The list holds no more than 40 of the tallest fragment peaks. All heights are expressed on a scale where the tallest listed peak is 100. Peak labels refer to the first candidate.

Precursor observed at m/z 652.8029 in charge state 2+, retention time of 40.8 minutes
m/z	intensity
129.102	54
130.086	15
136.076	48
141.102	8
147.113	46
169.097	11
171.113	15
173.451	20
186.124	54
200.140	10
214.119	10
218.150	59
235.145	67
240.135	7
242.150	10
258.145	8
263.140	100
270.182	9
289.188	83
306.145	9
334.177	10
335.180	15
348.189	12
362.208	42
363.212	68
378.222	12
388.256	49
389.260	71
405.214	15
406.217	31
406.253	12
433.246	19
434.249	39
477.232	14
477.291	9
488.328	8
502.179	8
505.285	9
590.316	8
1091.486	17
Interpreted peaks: 129.10 y1-H2O | 130.09 y1-NH3 | 147.11 y1 | 186.12 a2 | 214.12 b2 | 348.19 y3 | 477.23 y4 | 590.32 y5 | 1091.49 y9
Putative peptide: NVDEEQIENSK, 99%
Modifications: none | Elemental formula: C52H85N15O24 | Calculated mass: 1303.5892 Da | Precursor error: +1.6 ppm | Cleavages seen: 5 of 10 | Source protein: Serine-type D-Ala-D-Ala carboxypeptidase (dac, D5RE18) | Precursor neutral mass: 1303.591 Da | Order taken from the database: N1-V2, D3-Q6, N9-S10

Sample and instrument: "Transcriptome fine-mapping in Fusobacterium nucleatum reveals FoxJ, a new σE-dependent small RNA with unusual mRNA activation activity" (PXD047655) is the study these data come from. Sample species: Fusobacterium nucleatum subsp. nucleatum ATCC 23726. Recorded for this sample: strain: ATCC 23726; material: cells; genome: NZ_CP028109.1. Protein digestion was performed with trypsin. Measured on Orbitrap Fusion (HCD).